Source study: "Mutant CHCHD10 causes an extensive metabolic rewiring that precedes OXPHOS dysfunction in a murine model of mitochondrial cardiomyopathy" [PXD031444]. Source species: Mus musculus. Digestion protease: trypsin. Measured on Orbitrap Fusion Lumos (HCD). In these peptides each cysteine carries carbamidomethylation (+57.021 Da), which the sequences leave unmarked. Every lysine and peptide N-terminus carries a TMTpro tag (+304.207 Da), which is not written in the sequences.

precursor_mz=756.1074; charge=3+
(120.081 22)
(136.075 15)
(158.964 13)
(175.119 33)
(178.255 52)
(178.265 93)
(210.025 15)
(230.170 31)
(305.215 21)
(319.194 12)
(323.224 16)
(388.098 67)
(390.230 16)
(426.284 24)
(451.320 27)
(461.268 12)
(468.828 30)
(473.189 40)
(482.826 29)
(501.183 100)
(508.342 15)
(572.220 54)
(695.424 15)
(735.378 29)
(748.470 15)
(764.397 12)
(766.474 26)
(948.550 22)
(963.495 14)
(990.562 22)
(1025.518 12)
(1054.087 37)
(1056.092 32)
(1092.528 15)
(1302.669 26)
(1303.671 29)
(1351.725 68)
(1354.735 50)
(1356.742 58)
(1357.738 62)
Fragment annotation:
120.081: imm F
175.119: y1
305.215: tag ion
426.284: b2++
482.826: b3++
735.378: y6
766.474: b8++
963.495: y8
1092.528: y9
1302.669: y11
1303.671: y11 M+1
Leading candidate: KNLPLELDFLNEGR (fairly high, 90%)
Modifications: only the fixed ones | Error: +1.1 ppm | Intensity explained: 21% | Bonds covered: 6 of 13 | Protein match: AarF domain-containing protein kinase 1 (Adck1, Q9D0L4) | Species: Mus musculus | Precursor neutral mass: 2265.300 Da